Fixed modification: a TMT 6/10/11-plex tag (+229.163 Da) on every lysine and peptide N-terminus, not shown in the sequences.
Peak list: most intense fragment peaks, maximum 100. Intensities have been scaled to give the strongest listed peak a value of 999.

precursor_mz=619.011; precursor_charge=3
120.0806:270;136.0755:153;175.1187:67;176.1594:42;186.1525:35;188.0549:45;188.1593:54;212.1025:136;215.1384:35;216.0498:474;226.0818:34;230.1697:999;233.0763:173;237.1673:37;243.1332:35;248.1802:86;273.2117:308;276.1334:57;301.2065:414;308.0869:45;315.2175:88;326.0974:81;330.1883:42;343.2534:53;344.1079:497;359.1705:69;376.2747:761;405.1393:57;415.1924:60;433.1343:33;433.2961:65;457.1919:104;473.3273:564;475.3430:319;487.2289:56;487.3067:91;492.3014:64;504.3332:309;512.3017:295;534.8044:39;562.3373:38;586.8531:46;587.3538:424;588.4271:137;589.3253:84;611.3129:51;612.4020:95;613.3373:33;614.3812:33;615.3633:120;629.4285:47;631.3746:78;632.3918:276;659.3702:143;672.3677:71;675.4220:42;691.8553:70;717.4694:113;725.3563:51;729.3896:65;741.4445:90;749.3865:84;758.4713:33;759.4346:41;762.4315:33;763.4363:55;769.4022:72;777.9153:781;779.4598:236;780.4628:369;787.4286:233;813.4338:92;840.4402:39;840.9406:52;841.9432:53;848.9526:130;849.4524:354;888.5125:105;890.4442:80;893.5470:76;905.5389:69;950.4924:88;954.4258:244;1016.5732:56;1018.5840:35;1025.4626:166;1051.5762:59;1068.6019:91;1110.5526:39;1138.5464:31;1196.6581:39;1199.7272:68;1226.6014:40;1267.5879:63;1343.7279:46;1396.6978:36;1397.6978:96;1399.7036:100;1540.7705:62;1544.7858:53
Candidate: APNFQYFERPK - 99%
Modifications: only the fixed ones; Elemental formula: C82[13C]8H133N19[15N]2O21; Intensity explained: 47%; Bonds covered: 10 of 10; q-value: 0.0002; Observed mass: 1854.011 Da
Ion assignments:
* 120.0806 = imm(F)
* 136.0755 = imm(Y)
* 230.1697 = whole tag
* 237.1673 = y2²⁺
* 273.2117 = a1
* 301.2065 = b1
* 315.2175 = y3²⁺
* 359.1705 = int PNF
* 376.2747 = y1
* 473.3273 = y2
* 487.2289 = int PNFQ
* 512.3017 = b3
* 534.8044 = y6²⁺
* 612.4020 = y3-NH3
* 613.3373 = precursor-NH3³⁺
* 629.4285 = y3
* 631.3746 = a4
* 659.3702 = b4
* 672.3677 = y8²⁺
* 691.8553 = b9²⁺
* 729.3896 = y9²⁺
* 741.4445 = y4-NH3
* 758.4713 = y4
* 759.4346 = a5
* 769.4022 = y10-NH3²⁺
* 777.9153 = y10²⁺
* 787.4286 = b5
* 888.5125 = y5-NH3
* 905.5389 = y5
* 950.4924 = b6
* 1051.5762 = y6-NH3
* 1068.6019 = y6
* 1196.6581 = y7
* 1226.6014 = b8
* 1343.7279 = y8

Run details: Sampled organism(s): Drosophila melanogaster. The sample: run type: fraction series; strain: w1118; material: thorax (skeletal muscle), male; mixed conditions: age 1 week and 8 weeks; fraction: 2. Peptides were generated by digestion with trypsin. Instrument used: Orbitrap Fusion. Fragmentation used: HCD.